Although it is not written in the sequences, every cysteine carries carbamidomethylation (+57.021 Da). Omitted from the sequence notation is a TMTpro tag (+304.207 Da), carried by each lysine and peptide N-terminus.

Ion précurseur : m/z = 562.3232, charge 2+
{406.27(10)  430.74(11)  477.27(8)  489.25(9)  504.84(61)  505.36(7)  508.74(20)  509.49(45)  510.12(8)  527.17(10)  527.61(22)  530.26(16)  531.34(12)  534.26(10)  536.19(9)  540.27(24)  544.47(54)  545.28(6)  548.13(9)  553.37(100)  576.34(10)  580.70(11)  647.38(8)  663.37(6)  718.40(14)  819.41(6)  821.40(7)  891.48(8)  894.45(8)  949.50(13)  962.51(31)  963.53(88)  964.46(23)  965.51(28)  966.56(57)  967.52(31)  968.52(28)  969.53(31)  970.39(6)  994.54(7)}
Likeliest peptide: TAVSGTGAR
Probability correct: 0.99
Mods: only the fixed ones
Calculated mass: 1122.6318 Da
Bond coverage: 6 of 8
Protein's organism: Streptomyces formicae
Measured neutral mass: 1122.632 Da
Order not shown by the fragments: G5-T6, G7-A8
Peak labels:
* 406.27 = b1
* 477.27 = b2
* 530.26 = y6-H2O
* 548.13 = y6
* 553.37 = parent-H2O++
* 576.34 = b3
* 647.38 = y7
* 663.37 = b4
* 718.40 = y8
* 821.40 = b6
* 949.50 = b8

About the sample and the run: Source organism: Streptomyces formicae. enzyme=trypsin. MS/MS on Orbitrap Eclipse, fragmentation by CID. Fragment masses are of low resolution, good to about 0.5 m/z.